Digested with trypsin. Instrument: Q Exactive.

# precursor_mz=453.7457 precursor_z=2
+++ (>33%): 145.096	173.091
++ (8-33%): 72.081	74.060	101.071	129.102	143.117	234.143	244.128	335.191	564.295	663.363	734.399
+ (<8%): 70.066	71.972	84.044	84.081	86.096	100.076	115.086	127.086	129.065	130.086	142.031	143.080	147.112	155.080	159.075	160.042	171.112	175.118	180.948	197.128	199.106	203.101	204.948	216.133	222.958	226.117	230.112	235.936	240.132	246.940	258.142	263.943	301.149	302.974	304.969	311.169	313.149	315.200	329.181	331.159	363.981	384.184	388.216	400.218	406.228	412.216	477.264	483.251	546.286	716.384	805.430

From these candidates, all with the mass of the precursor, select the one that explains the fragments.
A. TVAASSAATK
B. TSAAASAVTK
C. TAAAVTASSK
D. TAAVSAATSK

The answer is D. b and y ion matches: 4 for A, 3 for B, 7 for C and 11 for D.

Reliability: 0.99
Annotated peaks: immonium V (72.081); a1 (74.060); immonium K-NH3 (84.081); int AA-CO (115.086); y1-H2O (129.102); y1-NH3 (130.086); int AA (143.080); int AV-CO (143.117); a2 (145.096); y1 (147.112); b2-H2O (155.080); int SA (159.075); int AV (171.112); b2 (173.091); a3 (216.133); b3-H2O (226.117); int SAA (230.112); y2 (234.143); int AVS-H2O (240.132); b3 (244.128); int AVS (258.142); int AAVS (329.181); int SAAT (331.159); y3 (335.191); y4-H2O (388.216); y4 (406.228); b5-H2O (412.216); y5 (477.264); b6-H2O (483.251); y6-H2O (546.286); y6 (564.295); y7 (663.363); y8-H2O (716.384); y8 (734.399); y9 (805.430)